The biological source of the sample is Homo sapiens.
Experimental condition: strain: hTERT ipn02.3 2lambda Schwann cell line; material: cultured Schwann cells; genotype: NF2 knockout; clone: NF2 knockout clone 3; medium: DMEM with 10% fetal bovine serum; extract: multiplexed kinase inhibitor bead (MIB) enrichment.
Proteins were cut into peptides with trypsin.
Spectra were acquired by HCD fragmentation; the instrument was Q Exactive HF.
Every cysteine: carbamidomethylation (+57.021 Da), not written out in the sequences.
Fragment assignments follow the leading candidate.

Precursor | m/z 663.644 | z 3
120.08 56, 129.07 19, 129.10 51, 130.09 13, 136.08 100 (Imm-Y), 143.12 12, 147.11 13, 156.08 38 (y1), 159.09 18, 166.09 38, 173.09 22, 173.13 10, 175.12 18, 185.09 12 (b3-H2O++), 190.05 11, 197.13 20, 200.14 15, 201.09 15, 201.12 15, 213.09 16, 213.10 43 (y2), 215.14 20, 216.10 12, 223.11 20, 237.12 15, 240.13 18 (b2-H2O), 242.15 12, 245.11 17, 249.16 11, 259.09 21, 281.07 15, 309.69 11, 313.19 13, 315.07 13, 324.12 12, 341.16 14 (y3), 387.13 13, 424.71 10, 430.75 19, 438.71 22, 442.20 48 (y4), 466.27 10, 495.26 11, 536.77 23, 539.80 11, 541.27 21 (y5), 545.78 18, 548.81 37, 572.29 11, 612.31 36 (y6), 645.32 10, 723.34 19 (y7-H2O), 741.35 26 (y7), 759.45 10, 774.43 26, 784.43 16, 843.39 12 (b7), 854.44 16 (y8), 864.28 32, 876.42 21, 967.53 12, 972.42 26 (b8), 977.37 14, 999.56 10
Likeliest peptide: EKEEAQQEYLEAVTQGH - 0.99
Elemental formula: C84H129N23O33 | Matched intensity: 32% | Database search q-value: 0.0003 | Protein: Protein mono-ADP-ribosyltransferase PARP4 (PARP4, Q9UKK3) | Protein's organism: Homo sapiens | Precursor neutral mass: 1987.910 Da